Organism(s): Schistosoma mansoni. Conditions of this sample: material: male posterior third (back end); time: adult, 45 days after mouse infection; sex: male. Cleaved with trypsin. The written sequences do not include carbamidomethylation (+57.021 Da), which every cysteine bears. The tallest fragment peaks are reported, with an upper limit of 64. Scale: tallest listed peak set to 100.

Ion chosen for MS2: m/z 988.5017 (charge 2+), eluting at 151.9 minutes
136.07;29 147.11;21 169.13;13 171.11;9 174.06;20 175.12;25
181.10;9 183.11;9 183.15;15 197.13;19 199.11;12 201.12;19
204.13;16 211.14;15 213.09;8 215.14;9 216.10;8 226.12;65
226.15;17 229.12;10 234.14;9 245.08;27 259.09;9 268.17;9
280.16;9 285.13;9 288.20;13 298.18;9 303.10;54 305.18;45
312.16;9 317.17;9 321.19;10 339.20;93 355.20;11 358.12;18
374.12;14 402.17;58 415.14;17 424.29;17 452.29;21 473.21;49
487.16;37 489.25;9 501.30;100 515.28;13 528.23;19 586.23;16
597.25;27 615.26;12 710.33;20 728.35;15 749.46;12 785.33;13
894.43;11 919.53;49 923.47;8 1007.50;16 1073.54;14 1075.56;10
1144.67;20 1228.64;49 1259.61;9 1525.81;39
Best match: (ac)-MEVAMNNPKPFLSGITGK
Probability correct: 0.99
Mods: acetylation on the N-terminus | Explained intensity: 25% | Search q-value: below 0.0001 | Protein: Sm protein F (G4VBP6) | Residues: 1-18 | Species: Schistosoma mansoni | Measured neutral mass: 1974.989 Da | Stretches of unproven order: M5-N7, P8-K9, P10-I15
Labelled peaks: 402.17 b3+ | 303.10 b2+ | 919.53 y9+ | 473.21 b4+ | 305.18 y3+ | 147.11 y1+ | 174.06 b1+ | 1144.67 y11+ | 586.23 b5-H2O+ | 204.13 y2+
Likely co-fragmented peptide: IPQLPTVPDSDLSIPVASK (2+, m/z 989.05): 211.14 b2+ | 234.14 y2+ | 339.20 b3+ | 452.29 b4+ | 501.30 y5+ | 749.46 b7+ | 1228.64 y12+ | 1525.81 y15+